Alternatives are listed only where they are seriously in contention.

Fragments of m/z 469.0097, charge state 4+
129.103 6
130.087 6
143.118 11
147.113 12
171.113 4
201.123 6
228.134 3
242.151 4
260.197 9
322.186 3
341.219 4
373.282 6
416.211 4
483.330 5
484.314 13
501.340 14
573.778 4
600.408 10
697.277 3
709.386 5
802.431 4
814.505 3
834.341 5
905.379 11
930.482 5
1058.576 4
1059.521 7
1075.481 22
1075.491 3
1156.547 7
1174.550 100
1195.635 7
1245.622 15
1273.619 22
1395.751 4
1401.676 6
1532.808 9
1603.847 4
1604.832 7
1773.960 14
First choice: VGIAHTVHDEDVVQLIK [0.99]
Calculated mass: 1872.0105 Da; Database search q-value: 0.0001; Order not fixed by the main ion series: G2-I3, T6-V7
Fragment annotation: 147.113 (y1 +K), 260.197 (y2 +I), 373.282 (y3 +L), 501.340 (y4 +Q), 600.408 (y5 +V), 814.505 (y7 +DV), 1058.576 (y9 +DE), 1195.635 (y10 +H), 1395.751 (y12 +TV), 1532.808 (y13 +H), 1603.847 (y14 +A), 802.431 (y14++), 1773.960 (y16 +GI), 341.219 (b4), 930.482 (b9), 1059.521 (b10 +E), 1174.550 (b11 +D), 1273.619 (b12 +V), 130.087 (y1-NH3), 483.330 (y4-H2O), 484.314 (y4-NH3), 1156.547 (b11-H2O), 129.103 (a2), 1245.622 (a12), 143.118 (internal-GI-CO), 171.113 (internal-GI), 201.123 (internal-TV), 228.134 (internal-VQ), 242.151 (internal-QL), 322.186 (internal-IAH)

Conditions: Species listed for the study: Spodoptera frugiperda and Trichoplusia ni. Sample details: strain: High Five; material: cells; extract: tryptic peptides, high pH reversed-phase prefractionated; method: MaxQuant Andromeda peak list, HCD FTMS. The enzyme used for digestion was trypsin. Fragments with a clear isotope pattern were recalculated as singly charged ions.